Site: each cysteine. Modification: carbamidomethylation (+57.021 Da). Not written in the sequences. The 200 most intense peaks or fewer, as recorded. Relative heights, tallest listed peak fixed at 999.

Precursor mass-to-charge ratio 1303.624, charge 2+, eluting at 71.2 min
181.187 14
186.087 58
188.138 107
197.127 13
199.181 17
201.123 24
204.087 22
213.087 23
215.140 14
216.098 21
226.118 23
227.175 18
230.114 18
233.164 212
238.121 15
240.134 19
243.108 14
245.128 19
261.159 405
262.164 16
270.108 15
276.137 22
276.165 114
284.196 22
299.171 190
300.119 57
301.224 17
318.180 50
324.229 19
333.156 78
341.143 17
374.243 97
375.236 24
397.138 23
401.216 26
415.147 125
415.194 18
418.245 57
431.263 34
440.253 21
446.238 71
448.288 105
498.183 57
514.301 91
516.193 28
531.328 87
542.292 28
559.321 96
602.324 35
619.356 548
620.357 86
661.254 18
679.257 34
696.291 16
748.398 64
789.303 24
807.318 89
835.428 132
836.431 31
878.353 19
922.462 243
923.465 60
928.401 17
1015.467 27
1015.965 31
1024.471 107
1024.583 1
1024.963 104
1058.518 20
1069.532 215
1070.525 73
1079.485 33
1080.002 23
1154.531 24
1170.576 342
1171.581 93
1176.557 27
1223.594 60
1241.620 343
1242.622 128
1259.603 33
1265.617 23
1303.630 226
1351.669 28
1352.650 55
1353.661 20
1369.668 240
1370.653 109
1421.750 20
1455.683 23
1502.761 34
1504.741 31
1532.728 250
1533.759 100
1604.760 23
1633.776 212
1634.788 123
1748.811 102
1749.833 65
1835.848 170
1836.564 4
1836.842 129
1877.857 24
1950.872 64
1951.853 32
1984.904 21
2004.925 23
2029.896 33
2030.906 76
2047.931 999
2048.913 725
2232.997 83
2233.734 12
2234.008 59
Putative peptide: FLLGQPDSDTYQATFSSEPFVTR
Estimated probability: 99%
Other contenders: n/a
Monoisotopic mass: 2605.2336 Da
Share of listed intensity explained: 73%
Protein match: Uncharacterized protein (PTTT1_LOCUS28872, A0A8J9T5T7)
Position in protein: 241-263
Species: Phaeodactylum tricornutum
Precursor neutral mass: 2605.233 Da
Residues whose order the peaks leave open: F1-L2, P19-F20, T22-R23
Annotated peaks: y18 at 2047.931; y5 at 619.356; b2 at 261.159; y11 at 1241.620; y10 at 1170.576; y13 at 1532.728; y8 at 922.462; y12 at 1369.668; prec^2+ at 1303.630; y9 at 1069.532; a2 at 233.164; y14 at 1633.776; int LGQ at 299.171; y16 at 1835.848; y7 at 835.428; y16 isotope at 1836.842; y11 isotope at 1242.622; int PDSD at 415.147; y14 isotope at 1634.788; y2 at 276.165; y18^2+ at 1024.471; y15 at 1748.811; b3 at 374.243; b5 at 559.321; y10 isotope at 1171.581; a5 at 531.328; y5 isotope at 620.357; y20 at 2232.997; y18-17 at 2030.906; y17 at 1950.872; y6 at 748.398; y11-18 at 1223.594; y8 isotope at 923.465; y20 isotope at 2234.008; int GQ at 186.087; int PDS at 300.119; y12-17 at 1352.650; y5-17 at 602.324; b4 at 431.263; int PDSDTY at 679.257; y18-18 at 2029.896; y19-18^2+ at 1079.485; y7 isotope at 836.431; y18-18^2+ isotope at 1015.965; int PDSDT at 516.193; y12-18 at 1351.669; b5-17 at 542.292; y18-18^2+ at 1015.467; int VT at 201.123; y3 at 375.236; int QP at 226.118; int PD at 213.087; int LLG at 284.196; y12-17 isotope at 1353.661; int PF at 245.128; int LL at 227.175; int LL-28 at 199.181; int QPD at 341.143; b2 isotope at 262.164

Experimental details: The sample comes from Phaeodactylum tricornutum. Experimental condition: material: cells. Enzyme used for proteolysis: trypsin. For these measurements the instrument was Q Exactive Plus.